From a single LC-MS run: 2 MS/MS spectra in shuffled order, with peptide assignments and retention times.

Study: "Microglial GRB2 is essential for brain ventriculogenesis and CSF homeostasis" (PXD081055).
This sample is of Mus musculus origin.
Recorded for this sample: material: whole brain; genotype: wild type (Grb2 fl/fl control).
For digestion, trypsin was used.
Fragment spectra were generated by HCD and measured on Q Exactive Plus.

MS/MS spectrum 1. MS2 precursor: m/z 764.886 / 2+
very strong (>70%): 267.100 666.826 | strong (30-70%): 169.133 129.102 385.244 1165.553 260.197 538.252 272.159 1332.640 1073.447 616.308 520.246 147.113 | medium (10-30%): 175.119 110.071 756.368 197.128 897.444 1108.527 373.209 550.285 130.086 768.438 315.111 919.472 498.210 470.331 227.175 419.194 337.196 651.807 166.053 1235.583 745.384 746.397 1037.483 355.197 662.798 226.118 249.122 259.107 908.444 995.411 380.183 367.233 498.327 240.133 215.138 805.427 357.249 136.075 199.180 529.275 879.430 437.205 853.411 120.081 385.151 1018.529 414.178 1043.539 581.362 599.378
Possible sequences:
* PVPGC[Carbamidomethyl]VNTTEVDIK - confident
Fragment matches:
  129.102 y(1)-H2O+
  130.086 y(1)-NH3+
  147.113 y(1)+
  169.133 a(2)+
  197.128 b(2)+
  260.197 y(2)+
  315.111 int. PGC[Carbamidomethyl]
  414.178 int. VPGC[Carbamidomethyl]
  666.826 y(12)++
  756.368 p-NH3++
  805.427 y(7)+
  919.472 y(8)+
  1018.529 y(9)+
  1235.583 y(11)+
  1332.640 y(12)+
RT: 66.6 min

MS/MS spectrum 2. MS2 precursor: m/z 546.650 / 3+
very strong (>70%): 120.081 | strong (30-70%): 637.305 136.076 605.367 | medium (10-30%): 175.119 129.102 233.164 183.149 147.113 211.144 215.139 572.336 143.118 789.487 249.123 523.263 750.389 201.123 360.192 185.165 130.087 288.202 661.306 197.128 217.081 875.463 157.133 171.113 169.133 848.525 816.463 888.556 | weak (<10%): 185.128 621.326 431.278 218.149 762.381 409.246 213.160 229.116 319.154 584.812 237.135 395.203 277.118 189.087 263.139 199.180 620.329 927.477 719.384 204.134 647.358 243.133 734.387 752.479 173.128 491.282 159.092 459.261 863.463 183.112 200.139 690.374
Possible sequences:
* HVSAQNLVAIPVYVK - confident
Fragment matches:
  129.102 y(1)-H2O+
  130.087 y(1)-NH3+
  136.076 imm. Y
  147.113 y(1)+
  237.135 b(2)+
  319.154 b(6)++
  360.192 int. PVY
  395.203 b(4)+
  409.246 y(3)+
  459.261 int. PVYV
  491.282 y(4)-NH3+
  523.263 b(5)+
  605.367 y(5)+
  637.305 b(6)+
  750.389 b(7)+
  789.487 y(7)+
  888.556 y(8)+
RT: 105.7 min